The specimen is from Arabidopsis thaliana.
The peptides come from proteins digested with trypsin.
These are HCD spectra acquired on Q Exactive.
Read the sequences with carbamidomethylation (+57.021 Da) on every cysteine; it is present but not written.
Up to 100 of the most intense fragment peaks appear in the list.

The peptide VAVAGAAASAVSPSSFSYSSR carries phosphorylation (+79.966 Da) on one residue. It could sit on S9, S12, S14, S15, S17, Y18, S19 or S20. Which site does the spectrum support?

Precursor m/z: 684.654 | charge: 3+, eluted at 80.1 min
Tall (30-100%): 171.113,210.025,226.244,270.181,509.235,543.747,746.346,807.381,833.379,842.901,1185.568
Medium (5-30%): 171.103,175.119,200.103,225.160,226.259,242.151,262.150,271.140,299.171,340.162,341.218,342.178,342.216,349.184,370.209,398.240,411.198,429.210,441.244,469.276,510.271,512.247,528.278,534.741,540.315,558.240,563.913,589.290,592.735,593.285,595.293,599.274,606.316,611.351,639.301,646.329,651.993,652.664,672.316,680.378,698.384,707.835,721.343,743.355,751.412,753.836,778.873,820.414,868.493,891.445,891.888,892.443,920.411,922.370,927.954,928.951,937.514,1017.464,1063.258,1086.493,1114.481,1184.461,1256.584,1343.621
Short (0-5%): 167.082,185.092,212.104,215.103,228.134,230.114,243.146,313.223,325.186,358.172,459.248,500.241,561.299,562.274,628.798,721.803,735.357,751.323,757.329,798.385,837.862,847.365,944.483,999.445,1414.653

On the basis of y9++ at 509.235, y8 at 920.411 and y9 at 1017.464, the site that fits is S12, not S14. The evidence from y10++ at 592.735, b11 at 868.493 and y10 at 1184.461 fits S12 and not S9. S12, not S15, is consistent with y9++ at 509.235, y7 at 833.379 and y9 at 1017.464. Localized to S12: VAVAGAAASAVS(ph)PSSFSYSSR.

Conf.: high, 99%
Peak identities:
- 175.12: y1
- 262.15: y2
- 349.18: y3
- 512.25: y4
- 599.27: y5
- 746.35: y6
- 833.38: y7
- 920.41: y8
- 1017.46: y9
- 509.24: y9++
- 1184.46: y10
- 592.74: y10++
- 891.89: y18++
- 171.11: b2
- 270.18: b3
- 341.22: b4
- 398.24: b5
- 469.28: b6
- 540.32: b7
- 611.35: b8
- 698.38: b9
- 868.49: b11
- 999.45: y9-H2O
- 1086.49: y10-H3PO4
- 543.75: y10-H3PO4++
- 593.29: y11-H3PO4++
- 1256.58: y12-H3PO4
- 628.80: y12-H3PO4++
- 1343.62: y13-H3PO4
- 672.32: y13-H3PO4++
- 1414.65: y14-H3PO4
- 707.84: y14-H3PO4++
- 743.36: y15-H3PO4++
- 778.87: y16-H3PO4++
- 807.38: y17-H3PO4++
- 847.37: y17-H2O++
- 842.90: y18-H3PO4++
- 892.44: y19-H3PO4++
- 927.95: y20-H3PO4++
- 680.38: b9-H2O
- 751.41: b10-H2O
- 937.51: b12-H3PO4
- 313.22: a4
- 651.99: p-H3PO4+++
- 167.08: int(PS-H2O)
- 185.09: int(PS)
- 200.10: int(AGA)
- 212.10: int(AAS-H2O)
- 228.13: int(VAG)
- 230.11: int(AAS)
- 242.15: int(AVA)
- 271.14: int(AGAA)
- 299.17: int(AVAG)